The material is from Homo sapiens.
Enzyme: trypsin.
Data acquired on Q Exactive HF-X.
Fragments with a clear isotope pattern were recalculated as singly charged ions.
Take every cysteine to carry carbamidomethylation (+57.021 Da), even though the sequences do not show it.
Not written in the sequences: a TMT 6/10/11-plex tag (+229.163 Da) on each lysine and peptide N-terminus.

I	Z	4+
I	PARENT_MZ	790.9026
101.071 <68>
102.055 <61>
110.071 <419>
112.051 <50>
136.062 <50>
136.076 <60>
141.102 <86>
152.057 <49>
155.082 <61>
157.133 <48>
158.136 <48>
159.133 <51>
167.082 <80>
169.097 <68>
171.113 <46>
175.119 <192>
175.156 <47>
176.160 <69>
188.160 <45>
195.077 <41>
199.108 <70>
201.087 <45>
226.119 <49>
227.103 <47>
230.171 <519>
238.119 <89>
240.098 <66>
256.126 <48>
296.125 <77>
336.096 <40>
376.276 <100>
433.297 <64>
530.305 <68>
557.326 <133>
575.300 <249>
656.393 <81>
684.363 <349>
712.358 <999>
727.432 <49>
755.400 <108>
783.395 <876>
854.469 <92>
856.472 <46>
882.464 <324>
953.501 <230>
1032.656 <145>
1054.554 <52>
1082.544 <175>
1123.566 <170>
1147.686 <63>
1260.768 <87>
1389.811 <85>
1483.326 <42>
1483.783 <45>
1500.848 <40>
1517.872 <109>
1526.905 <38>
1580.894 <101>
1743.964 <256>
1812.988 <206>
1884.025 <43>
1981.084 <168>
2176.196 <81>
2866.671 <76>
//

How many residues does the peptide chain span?
Its length is 24 residues.

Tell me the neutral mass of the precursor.
Neutral mass = 4 × (m/z − 1.00728) = 3159.581 Da.

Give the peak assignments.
{"376.276": "y1", "433.297": "y2", "1032.656": "y5", "1147.686": "y6", "1260.768": "y7", "1389.811": "y8", "1517.872": "y9", "1743.964": "y11", "575.300": "b5", "712.358": "b6", "783.395": "b7", "882.464": "b8", "953.501": "b9", "1082.544": "b10", "1500.848": "y9-NH3", "1812.988": "y12-H3PO4", "1884.025": "y13-H3PO4", "1981.084": "y14-H3PO4", "684.363": "a6", "755.400": "a7", "854.469": "a8", "1054.554": "a10", "141.102": "internal PA-CO", "169.097": "internal PA", "171.113": "internal AV", "199.108": "internal EP-CO", "201.087": "internal AE", "227.103": "internal EP", "336.096": "internal PAS(ph)", "101.071": "imm Q", "102.055": "imm E", "110.071": "imm H", "230.171": "intact tag"}

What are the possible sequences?
1) SGGSGHAVAEPAS(ph)PEQELDQNKGK (confidence 0.99)

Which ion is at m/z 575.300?
Peak m/z 575.300 -> b5: the first 5 residues (SGGSG), charge 1+.

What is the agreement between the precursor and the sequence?
The calculated m/z is 790.9024, so the error is +0.2 ppm.

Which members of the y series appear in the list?
y1, y2, y5, y6, y7, y8, y9 and y11.

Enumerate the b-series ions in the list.
b5, b6, b7, b8, b9 and b10.